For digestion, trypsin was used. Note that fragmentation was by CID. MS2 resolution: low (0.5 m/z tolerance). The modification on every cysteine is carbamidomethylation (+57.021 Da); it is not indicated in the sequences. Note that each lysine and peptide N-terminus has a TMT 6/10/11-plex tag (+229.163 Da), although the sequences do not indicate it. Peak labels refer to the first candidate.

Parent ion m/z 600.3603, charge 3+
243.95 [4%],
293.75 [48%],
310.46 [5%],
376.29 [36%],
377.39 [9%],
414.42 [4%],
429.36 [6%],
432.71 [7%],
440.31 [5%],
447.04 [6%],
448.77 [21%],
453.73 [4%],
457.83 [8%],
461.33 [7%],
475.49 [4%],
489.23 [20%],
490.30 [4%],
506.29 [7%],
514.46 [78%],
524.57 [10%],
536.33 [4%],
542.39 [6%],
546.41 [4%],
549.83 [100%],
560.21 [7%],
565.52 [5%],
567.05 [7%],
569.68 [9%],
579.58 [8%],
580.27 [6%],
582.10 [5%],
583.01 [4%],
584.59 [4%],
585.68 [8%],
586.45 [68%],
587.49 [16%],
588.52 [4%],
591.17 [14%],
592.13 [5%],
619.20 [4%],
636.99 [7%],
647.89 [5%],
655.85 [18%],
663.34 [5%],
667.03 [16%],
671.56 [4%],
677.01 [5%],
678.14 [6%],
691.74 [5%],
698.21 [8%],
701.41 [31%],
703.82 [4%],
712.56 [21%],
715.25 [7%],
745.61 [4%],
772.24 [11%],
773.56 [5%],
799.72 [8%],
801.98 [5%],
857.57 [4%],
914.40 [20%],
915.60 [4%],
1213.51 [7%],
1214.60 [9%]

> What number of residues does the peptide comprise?
12 residues.

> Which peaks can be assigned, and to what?
376.29 y1, 489.23 y2, 586.45 y3, 293.75 y3 2+, 701.41 y4, 772.24 y5, 1214.60 y9, 698.21 b4, 914.40 b6, 457.83 b6 2+, 514.46 b7 2+, 549.83 b8 2+, 1213.51 b9, 655.85 b10 2+, 712.56 b11 2+, 448.77 b6-H2O 2+, 377.39 y1 isotope, 490.30 y2 isotope, 587.49 y3 isotope, 915.60 b6 isotope

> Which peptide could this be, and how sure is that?
#1 INQLSELADPLK: 0.99

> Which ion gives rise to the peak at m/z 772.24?
m/z 772.24 corresponds to y5, i.e. the last 5 residues (ADPLK), charge 1+.